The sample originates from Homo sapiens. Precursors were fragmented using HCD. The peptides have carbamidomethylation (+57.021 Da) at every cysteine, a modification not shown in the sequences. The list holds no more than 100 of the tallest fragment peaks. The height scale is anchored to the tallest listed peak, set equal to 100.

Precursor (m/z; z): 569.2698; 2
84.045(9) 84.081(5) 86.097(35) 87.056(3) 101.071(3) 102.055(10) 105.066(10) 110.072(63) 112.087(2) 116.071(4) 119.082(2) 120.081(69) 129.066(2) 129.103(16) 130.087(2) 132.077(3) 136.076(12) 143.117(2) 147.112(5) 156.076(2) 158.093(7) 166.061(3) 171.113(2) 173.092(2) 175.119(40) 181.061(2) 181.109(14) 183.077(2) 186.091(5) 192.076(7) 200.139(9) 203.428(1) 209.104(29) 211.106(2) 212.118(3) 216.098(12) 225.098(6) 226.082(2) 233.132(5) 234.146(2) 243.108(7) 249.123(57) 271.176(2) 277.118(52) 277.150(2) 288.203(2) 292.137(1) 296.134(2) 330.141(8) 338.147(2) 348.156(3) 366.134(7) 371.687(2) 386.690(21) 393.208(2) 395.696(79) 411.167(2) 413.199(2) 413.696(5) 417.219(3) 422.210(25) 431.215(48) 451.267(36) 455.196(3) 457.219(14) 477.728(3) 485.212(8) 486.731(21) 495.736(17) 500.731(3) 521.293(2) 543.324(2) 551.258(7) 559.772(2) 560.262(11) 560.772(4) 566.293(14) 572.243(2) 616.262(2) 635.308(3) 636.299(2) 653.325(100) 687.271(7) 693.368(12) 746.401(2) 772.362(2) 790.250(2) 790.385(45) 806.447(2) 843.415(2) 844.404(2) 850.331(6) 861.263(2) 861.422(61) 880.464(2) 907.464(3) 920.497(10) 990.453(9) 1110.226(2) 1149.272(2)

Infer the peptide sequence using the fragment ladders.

With a charge of 2+, the precursor at m/z 569.2698 amounts to 1136.525 Da as a neutral molecule.

Start at 19.018 (water plus a proton) and follow the y series from the C-terminus:
y1 175.119: +156.101 = R
y2 288.203: +113.084 = L/I
y3 451.267: +163.064 = Y
y4 566.293: +115.026 = D
y5 653.325: +87.032 = S
y6 790.385: +137.060 = H
y7 861.422: +71.037 = A
Taking the last y ion from MH+ leaves 276.11 = possibly E + F (order not shown)

The b-ion series, read from the N-terminus, with a start of 1.007 (one proton):
b2 277.118: +276.111 = possibly E + F (order not shown)
b3 348.156: +71.038 = A
b4 485.212: +137.056 = H
b5 572.243: +87.031 = S
b6 687.271: +115.028 = D
b7 850.331: +163.060 = Y
MH+ minus water minus the last b ion: 269.19 = possibly L/I + R (order not shown)

Together the steps give {276.111}AHSDYLR, with each open stretch written as its mass. I and L are not distinguished.

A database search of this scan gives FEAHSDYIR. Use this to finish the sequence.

276.111: FE, 276.111 by calculation
Peptide mass: 1136.525 Da (calculated).

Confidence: 99%
Assigned peaks: 84.045 (E-H2O immonium) | 86.097 (L/I immonium) | 102.055 (E immonium) | 110.072 (H immonium) | 112.087 (R-NH3 immonium) | 120.081 (F immonium) | 136.076 (Y immonium) | 158.093 (y1-NH3) | 175.119 (y1) | 181.109 (int. AH-CO) | 209.104 (int. AH) | 225.098 (int. HS) | 243.108 (b4++) | 249.123 (a2) | 271.176 (y2-NH3) | 277.118 (b2) | 288.203 (y2) | 296.134 (int. AHS) | 330.141 (b3-H2O) | 338.147 (int. EAH) | 348.156 (b3) | 386.690 (y6-H2O++) | 395.696 (y6++) | 422.210 (y7-H2O++) | 431.215 (y7++) | 451.267 (y3) | 457.219 (a4) | 485.212 (b4) | 486.731 (y8-H2O++) | 495.736 (y8++) | 560.262 (precursor-H2O++) | 566.293 (y4) | 572.243 (b5) | 636.299 (y5-NH3) | 653.325 (y5) | 687.271 (b6) | 790.385 (y6) | 843.415 (y7-H2O) | 850.331 (b7) | 861.422 (y7)